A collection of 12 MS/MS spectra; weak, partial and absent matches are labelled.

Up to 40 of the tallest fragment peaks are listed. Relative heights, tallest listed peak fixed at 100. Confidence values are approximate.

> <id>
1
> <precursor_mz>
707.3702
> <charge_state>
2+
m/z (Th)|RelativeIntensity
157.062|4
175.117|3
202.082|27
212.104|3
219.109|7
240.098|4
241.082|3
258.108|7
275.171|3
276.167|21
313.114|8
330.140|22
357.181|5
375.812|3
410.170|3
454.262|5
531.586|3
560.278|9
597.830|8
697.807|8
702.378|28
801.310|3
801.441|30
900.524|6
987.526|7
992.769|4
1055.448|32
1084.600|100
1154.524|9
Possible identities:
  SNQPSVVAQDIQK (confidence 0.99)
Modified residues: none; Calculated monoisotopic mass: 1412.7260 Da; Matched intensity: 62%; Order taken from the database: S1-N2, P4-V6, A8-I11, Q12-K13
Labelled peaks:
mz,ion
202.082,b2
275.171,y2
313.114,b3-NH3
330.140,b3
410.170,b4-NH3
454.262,internal-PSVVA
597.830,y11-H2O++
702.378,y6
801.441,y7
1084.600,y10

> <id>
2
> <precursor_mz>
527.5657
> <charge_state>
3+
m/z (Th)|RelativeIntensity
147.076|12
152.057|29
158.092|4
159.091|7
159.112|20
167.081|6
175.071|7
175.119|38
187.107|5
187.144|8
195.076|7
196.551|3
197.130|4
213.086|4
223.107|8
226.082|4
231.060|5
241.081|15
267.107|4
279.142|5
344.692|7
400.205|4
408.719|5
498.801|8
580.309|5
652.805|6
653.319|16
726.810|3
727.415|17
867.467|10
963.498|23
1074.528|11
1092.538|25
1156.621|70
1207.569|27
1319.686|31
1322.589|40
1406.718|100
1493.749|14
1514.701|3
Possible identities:
  EEDDEFQRELDR (confidence 0.99)
Modified residues: none; Calculated monoisotopic mass: 1579.6750 Da; Matched intensity: 32%; Order taken from the database: R8-D11
Labelled peaks:
mz,ion
158.092,y1-NH3
175.119,y1
241.081,b2-H2O
344.692,y5++
400.205,y6-NH3++
408.719,y6++
963.498,y7
1074.528,y8-H2O
1092.538,y8
1207.569,y9
1322.589,y10

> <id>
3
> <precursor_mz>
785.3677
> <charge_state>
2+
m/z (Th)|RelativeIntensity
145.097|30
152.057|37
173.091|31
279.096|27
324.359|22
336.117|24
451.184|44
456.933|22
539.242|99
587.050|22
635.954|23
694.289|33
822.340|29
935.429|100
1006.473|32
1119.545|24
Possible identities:
  TAYDLALQSDSEEK (confidence 0.90)
Modified residues: none; Calculated monoisotopic mass: 1568.7206 Da; Matched intensity: 58%; Order taken from the database: T1-A2, Y3-D4, S9-K14
Labelled peaks:
mz,ion
145.097,a2
173.091,b2
279.096,internal-YD
451.184,b4
694.289,y6
822.340,y7
935.429,y8
1006.473,y9
1119.545,y10

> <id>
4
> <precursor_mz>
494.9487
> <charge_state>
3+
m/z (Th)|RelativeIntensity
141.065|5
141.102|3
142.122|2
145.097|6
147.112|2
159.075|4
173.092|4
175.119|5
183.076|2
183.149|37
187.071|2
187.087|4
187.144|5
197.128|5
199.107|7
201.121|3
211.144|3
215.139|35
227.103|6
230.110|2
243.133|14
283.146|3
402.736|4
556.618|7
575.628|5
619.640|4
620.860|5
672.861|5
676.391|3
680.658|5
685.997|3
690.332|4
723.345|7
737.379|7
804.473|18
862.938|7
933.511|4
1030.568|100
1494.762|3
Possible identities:
  IEPLPEGAIRPYK (confidence 0.90)
Modified residues: none; Calculated monoisotopic mass: 1481.8242 Da; Matched intensity: 69%; Order taken from the database: I1-E2, P3-L4, G7-Y12
Labelled peaks:
mz,ion
147.112,y1
159.075,internal-EG-CO
183.149,internal-PL-CO
187.071,internal-EG
199.107,internal-EP-CO
211.144,internal-PL
215.139,a2
227.103,internal-EP
243.133,b2
402.736,y7++
620.860,y11++
804.473,y7
933.511,y8
1030.568,y9

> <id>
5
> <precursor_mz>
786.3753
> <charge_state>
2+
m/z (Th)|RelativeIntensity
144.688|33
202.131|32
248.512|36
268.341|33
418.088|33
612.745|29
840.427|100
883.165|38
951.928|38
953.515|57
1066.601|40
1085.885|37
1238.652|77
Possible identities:
  DSMGDLIYQLSAMK (confidence 0.90)
Modified residues: none; Calculated monoisotopic mass: 1570.7371 Da; Matched intensity: 47%; Order taken from the database: D1-M3, G4-D5, Y8-K14
Labelled peaks:
mz,ion
840.427,y7
953.515,y8
1066.601,y9
1238.652,y11

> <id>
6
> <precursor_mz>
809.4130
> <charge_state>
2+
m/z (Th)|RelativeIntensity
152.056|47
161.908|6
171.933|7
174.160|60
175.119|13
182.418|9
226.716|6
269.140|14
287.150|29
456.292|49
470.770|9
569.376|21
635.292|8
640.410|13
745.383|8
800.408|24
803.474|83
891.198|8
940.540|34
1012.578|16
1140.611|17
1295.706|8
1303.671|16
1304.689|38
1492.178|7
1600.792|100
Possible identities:
  QWYEAHYALPLAR (confidence 0.99)
Modified residues: none; Calculated monoisotopic mass: 1616.8100 Da; Matched intensity: 49%; Order taken from the database: E4-A5, P10-A12
Labelled peaks:
mz,ion
175.119,y1
287.150,a2
456.292,y4
470.770,y8++
569.376,y5
640.410,y6
745.383,y12++
800.408,precursor-H2O++
803.474,y7
940.540,y8
1140.611,y10
1303.671,y11

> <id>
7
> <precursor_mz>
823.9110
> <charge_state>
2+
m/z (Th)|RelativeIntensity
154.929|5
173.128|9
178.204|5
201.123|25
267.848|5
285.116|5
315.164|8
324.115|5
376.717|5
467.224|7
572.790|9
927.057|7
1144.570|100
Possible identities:
  TVNSTPWTVQDDRK (confidence 0.60)
Labelled peaks:
mz,ion
173.128,a2
201.123,b2
315.164,b3
572.790,y9++
1144.570,y9

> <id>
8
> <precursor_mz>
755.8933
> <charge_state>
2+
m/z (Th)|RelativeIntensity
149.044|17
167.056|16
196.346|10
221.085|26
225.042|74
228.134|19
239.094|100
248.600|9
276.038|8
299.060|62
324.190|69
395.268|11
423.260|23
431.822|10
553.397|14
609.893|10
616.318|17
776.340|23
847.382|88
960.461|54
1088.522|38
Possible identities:
  [Gln->pyro-Glu]-QLVVQLAC[Carbamidomethyl]ANQQR (confidence 0.99)
Modified residues: cyclisation to pyroglutamate on the N-terminus and carbamidomethylation on C8; Calculated monoisotopic mass: 1509.7722 Da; Matched intensity: 48%; Order taken from the database: Q1-V3, A9-R13
Labelled peaks:
mz,ion
228.134,internal-VQ
324.190,b3
423.260,b4
616.318,y5
776.340,y6
847.382,y7
960.461,y8
1088.522,y9

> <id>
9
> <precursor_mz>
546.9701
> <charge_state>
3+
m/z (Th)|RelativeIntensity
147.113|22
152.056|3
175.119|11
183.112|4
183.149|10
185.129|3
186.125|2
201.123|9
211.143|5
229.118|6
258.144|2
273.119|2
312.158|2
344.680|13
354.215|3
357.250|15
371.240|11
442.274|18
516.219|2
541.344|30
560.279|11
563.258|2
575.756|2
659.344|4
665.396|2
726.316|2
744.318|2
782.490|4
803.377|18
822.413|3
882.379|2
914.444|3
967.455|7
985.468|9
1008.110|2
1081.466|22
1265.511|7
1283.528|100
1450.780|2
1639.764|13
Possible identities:
  EVTNHYLGAIVAPVR (confidence 0.99)
Modified residues: none; Calculated monoisotopic mass: 1637.8889 Da; Matched intensity: 32%; Order taken from the database: E1-V2, T3-Y6, P13-V14
Labelled peaks:
mz,ion
175.119,y1
186.125,y3++
201.123,a2
229.118,b2
312.158,b3-H2O
354.215,y3-NH3
371.240,y3
442.274,y4
516.219,internal-TNHY
541.344,y5
563.258,b5-H2O
726.316,b6-H2O
744.318,b6
782.490,y8
914.444,b8
967.455,b9-H2O
985.468,b9

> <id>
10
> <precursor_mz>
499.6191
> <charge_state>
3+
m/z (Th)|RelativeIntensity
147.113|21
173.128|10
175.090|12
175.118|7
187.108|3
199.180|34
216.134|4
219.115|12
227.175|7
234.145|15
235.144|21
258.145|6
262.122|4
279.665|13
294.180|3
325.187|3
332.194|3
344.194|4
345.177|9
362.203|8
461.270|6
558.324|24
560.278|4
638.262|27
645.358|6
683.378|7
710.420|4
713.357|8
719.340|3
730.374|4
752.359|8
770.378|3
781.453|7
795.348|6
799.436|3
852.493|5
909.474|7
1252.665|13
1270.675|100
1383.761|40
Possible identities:
  LLTRPEAASPVQSK (confidence 0.99)
Modified residues: none; Calculated monoisotopic mass: 1495.8358 Da; Matched intensity: 68%; Order taken from the database: T3-E6
Labelled peaks:
mz,ion
147.113,y1
199.180,a2
216.134,y2-H2O
227.175,b2
234.145,y2
279.665,y5++
325.187,internal-PVQ
344.194,y3-H2O
345.177,y3-NH3
362.203,y3
461.270,y4
558.324,y5
645.358,y6
683.378,y13-H2O++
710.420,b6
781.453,b7
852.493,b8
1252.665,y12-H2O
1270.675,y12
1383.761,y13

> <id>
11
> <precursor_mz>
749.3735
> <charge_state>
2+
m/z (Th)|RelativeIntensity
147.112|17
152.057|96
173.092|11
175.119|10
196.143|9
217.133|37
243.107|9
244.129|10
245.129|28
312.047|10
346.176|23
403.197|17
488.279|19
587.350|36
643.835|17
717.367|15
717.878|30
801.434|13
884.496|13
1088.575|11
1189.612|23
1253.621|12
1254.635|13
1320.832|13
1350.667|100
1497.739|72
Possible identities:
  FPTGFM[Oxidation]DVVAIER (confidence 0.99)
Modified residues: oxidation on M6; Calculated monoisotopic mass: 1496.7334 Da; Matched intensity: 62%; Order taken from the database: F5-M6, D7-V8, A10-E12
Labelled peaks:
mz,ion
175.119,y1
217.133,a2
245.129,b2
346.176,b3
403.197,b4
488.279,y4
587.350,y5
801.434,y7
1088.575,y10-CH4SO
1189.612,y11-CH4SO
1253.621,y11
1254.635,y11 isotope
1350.667,y12
1497.739,precursor

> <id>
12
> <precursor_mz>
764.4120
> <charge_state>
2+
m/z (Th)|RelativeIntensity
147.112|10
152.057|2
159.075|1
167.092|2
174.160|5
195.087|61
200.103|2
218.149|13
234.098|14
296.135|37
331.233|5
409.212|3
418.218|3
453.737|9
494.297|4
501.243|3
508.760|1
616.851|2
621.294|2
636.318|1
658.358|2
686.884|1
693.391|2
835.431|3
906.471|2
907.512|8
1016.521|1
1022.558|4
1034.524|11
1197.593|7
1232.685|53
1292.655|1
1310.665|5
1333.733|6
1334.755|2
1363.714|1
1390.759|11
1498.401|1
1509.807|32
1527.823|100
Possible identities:
  HGTPIDTLAQYLAK (confidence 0.99)
Modified residues: none; Calculated monoisotopic mass: 1526.8093 Da; Matched intensity: 61%; Order taken from the database: P4-I5, T7-L8
Labelled peaks:
mz,ion
147.112,y1
159.075,internal-GT
167.092,a2
195.087,b2
200.103,internal-AQ
218.149,y2
296.135,b3
331.233,y3
409.212,b8-H2O++
418.218,b8++
453.737,b9++
494.297,y4
508.760,b10-H2O++
616.851,y11++
621.294,b6
658.358,y12-H2O++
693.391,y6
835.431,b8
906.471,b9
1016.521,b10-H2O
1022.558,y9
1034.524,b10
1197.593,b11
1232.685,y11
1292.655,b12-H2O
1310.665,b12
1333.733,y12
1390.759,y13

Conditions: In terms of species, the sample is from Caenorhabditis elegans. RNA pulldown study to find proteins that read 5-methylcytosine (m5C) and its oxidised derivatives (hm5C, hm5Cm, f5C) in C. elegans. Biotinylated RNA baits carrying modified cytosines in single-strand, double-strand and loop contexts were incubated with whole-worm lysates from gravid adults, with beads-only and unmodified-C baits as controls, in biological triplicate. The digestion used trypsin. The instrument in this experiment was Q Exactive. Charge deconvolution was applied to those fragments whose charge was readable.